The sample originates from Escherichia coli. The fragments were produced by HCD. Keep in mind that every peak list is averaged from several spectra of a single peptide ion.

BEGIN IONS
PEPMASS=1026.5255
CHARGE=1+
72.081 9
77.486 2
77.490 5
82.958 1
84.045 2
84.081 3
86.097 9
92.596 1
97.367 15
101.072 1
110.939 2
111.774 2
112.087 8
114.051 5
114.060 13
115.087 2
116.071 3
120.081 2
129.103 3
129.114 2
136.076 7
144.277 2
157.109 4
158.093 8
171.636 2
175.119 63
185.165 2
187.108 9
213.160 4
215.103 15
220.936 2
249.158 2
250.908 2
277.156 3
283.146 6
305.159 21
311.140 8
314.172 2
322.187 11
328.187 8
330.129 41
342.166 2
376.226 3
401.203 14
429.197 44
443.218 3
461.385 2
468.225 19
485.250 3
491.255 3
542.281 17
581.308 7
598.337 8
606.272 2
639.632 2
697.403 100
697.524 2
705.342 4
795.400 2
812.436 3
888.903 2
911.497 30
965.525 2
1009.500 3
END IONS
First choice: DVDVLYFR (0.99)
Calculated monoisotopic mass: 1025.5182 Da | Intensity explained: 78% | Backbone bonds with an ion: 7 of 7 | Protein match: Transcription antitermination protein NusB (nusB, P0A780) | Protein's organism: Escherichia coli
Labelled peaks: 72.081 (imm V) | 86.097 (imm L/I) | 112.087 (imm R-17) | 120.081 (imm F) | 129.114 (imm R) | 136.076 (imm Y) | 157.109 (y1-18) | 175.119 (y1) | 185.165 (int(VL-28)) | 187.108 (a2) | 213.160 (int(VL)) | 215.103 (b2) | 249.158 (int(LY-28)) | 277.156 (int(LY)) | 283.146 (int(YF-28)) | 311.140 (int(YF)) | 314.172 (int(VDV)) | 322.187 (y2) | 328.187 (int(DVL)) | 330.129 (b3) | 376.226 (int(VLY)) | 401.203 (a4) | 429.197 (b4) | 485.250 (y3) | 491.255 (int(DVLY)) | 542.281 (b5) | 581.308 (y4-17) | 598.337 (y4) | 697.403 (y5) | 705.342 (b6) | 795.400 (y6-17) | 812.436 (y6) | 911.497 (y7) | 1009.500 (prec-17)